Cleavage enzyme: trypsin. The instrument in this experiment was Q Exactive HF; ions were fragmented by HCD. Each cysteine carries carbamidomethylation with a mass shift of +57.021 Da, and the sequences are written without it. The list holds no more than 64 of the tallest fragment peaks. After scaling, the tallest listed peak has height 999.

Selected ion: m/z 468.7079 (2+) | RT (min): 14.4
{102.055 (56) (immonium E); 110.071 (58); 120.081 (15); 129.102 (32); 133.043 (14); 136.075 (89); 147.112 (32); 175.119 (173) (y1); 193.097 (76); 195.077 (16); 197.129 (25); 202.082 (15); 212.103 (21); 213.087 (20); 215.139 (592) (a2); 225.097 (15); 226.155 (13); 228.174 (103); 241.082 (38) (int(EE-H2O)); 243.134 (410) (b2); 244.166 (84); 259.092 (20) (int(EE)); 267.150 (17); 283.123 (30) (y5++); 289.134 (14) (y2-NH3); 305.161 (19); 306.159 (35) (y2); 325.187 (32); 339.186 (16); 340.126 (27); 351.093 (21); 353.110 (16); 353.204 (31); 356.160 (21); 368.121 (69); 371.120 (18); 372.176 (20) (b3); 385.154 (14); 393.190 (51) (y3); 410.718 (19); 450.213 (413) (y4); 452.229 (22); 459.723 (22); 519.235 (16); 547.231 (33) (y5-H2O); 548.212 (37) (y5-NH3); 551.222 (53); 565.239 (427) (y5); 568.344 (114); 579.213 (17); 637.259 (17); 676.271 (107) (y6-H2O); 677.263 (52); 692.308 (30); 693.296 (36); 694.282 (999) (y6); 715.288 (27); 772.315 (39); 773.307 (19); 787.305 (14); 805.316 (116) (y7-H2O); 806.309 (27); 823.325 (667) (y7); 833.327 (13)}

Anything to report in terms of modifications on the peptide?
Yes. Modification list: deamidation on N4.

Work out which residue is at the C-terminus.
Residue: arginine (R).

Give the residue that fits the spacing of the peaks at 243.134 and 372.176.
It works out to 129.042, which fits glutamate (E) (residue mass 129.043).

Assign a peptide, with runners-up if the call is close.
IEEN[+0.9840]GSMR
Probability correct: 0.99
Competing matches: none

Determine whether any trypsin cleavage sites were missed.
Count: 0.

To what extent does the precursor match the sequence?
Against the calculated m/z of 468.7082, the error is -0.6 ppm.